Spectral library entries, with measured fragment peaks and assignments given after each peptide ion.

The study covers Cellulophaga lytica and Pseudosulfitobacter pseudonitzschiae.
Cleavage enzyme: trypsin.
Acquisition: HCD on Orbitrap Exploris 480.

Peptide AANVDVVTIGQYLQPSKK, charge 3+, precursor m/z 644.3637
115.087|44 <a2>
129.102|39 <y1-H2O>
136.076|100 <imm Y>
143.082|37 <b2>
147.113|28 <y1>
186.123|27
251.150|17
257.124|35 <b3>
260.197|30
261.156|20
314.169|19 <VDV internal>
329.145|17 <NVD internal>
332.109|24
397.209|16
459.293|58 <y4>
504.279|17
573.322|20
591.328|34
609.339|34
631.859|22 <y11^2+>
680.875|17
681.389|40 <y12^2+>
714.399|20
737.391|17
737.891|53
754.389|24
758.418|21
772.395|29
788.442|27 <y14^2+>
788.942|29 <y14^2+ isotope>
794.433|20
843.445|18
851.457|29
851.954|88
863.497|21 <y7>
871.494|22
1048.581|72 <y9>
1145.652|17
1161.656|22 <y10>
1262.716|35 <y11>
ID confidence: very likely

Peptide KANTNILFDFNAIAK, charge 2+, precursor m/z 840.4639
120.081|81 <imm F>
129.102|94 <y1-H2O>
130.087|20 <y1-NH3>
136.075|27
147.113|39 <y1>
183.149|34
199.180|64 <IL-CO internal>
200.140|45 <b2>
218.150|77 <y2>
227.176|100 <IL internal>
228.134|18 <NI internal>
262.120|20 <FN internal>
331.234|25 <y3>
512.245|22 <b5-NH3>
625.330|18 <b6-NH3>
642.360|42 <b6>
663.386|31 <y6>
675.348|38 <b12^2+>
675.850|45 <b12^2+ isotope>
755.445|36 <b7>
778.415|26 <y7>
779.405|17
831.441|18
831.949|38 <prec-NH3^2+>
902.511|19 <b8>
925.483|52 <y8>
992.470|29
1017.535|50 <b9>
1038.560|80 <y9>
1097.547|30
1098.036|53
1103.519|19
1103.991|24
1151.654|27 <y10>
1165.608|17
1265.696|24 <y11>
1291.694|19
1292.695|26
1349.691|41 <b12>
1552.835|19
ID confidence: near certain